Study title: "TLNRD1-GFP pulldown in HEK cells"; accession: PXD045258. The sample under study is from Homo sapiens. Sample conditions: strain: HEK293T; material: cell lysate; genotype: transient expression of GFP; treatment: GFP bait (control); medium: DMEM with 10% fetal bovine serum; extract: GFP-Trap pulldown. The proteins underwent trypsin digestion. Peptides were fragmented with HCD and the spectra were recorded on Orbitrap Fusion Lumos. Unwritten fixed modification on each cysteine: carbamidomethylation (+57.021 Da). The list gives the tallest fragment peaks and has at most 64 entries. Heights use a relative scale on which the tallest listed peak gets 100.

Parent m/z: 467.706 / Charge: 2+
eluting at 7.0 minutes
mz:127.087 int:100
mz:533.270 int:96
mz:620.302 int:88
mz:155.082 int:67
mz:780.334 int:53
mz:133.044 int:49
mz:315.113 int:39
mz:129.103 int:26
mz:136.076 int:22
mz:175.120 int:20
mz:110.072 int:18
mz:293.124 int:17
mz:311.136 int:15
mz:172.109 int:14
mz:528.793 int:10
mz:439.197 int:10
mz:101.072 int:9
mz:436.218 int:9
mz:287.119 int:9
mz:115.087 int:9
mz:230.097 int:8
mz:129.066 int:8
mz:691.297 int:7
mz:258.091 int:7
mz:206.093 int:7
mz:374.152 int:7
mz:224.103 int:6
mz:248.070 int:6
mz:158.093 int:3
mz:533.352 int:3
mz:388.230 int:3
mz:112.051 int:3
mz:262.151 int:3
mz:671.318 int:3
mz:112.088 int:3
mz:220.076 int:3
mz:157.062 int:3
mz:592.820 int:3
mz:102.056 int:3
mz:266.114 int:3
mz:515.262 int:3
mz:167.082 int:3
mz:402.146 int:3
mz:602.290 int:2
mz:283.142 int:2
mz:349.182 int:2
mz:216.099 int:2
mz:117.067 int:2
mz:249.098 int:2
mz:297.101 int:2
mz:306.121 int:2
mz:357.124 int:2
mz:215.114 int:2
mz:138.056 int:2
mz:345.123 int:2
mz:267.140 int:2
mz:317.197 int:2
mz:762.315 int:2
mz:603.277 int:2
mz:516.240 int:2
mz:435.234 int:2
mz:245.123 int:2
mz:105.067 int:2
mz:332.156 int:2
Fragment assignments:
- 175.12: y1
- 262.15: y2
- 349.18: y3
- 436.22: y4
- 533.27: y5
- 267.14: y5^2
- 620.30: y6
- 780.33: y7
- 439.20: y8^2
- 155.08: b2
- 315.11: b3
- 402.15: b4
- 158.09: y1-NH3
- 245.12: y2-NH3
- 332.16: y3-NH3
- 515.26: y5-H2O
- 516.24: y5-NH3
- 602.29: y6-H2O
- 603.28: y6-NH3
- 297.10: b3-H2O
- 127.09: a2
- 287.12: a3
- 374.15: a4
- 220.08: CS-CO internal
- 230.10: PC-CO internal
- 248.07: CS internal
- 258.09: PC internal
- 345.12: PCS internal
- 112.09: R-NH3 immonium
- 133.04: C(cam) immonium
Proposed peptides:
#1 GPCSPSSSR, 99%
Mods: only the fixed ones
Chemical formula: C35H59N13O15S
Theoretical neutral mass: 933.3974 Da
Matched intensity: 73%
Backbone bonds with an ion: 8 of 8
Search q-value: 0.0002
Protein: Corneodesmosin (CDSN, Q15517)
Protein's organism: Homo sapiens
Precursor neutral mass: 933.397 Da
Order taken from the database: none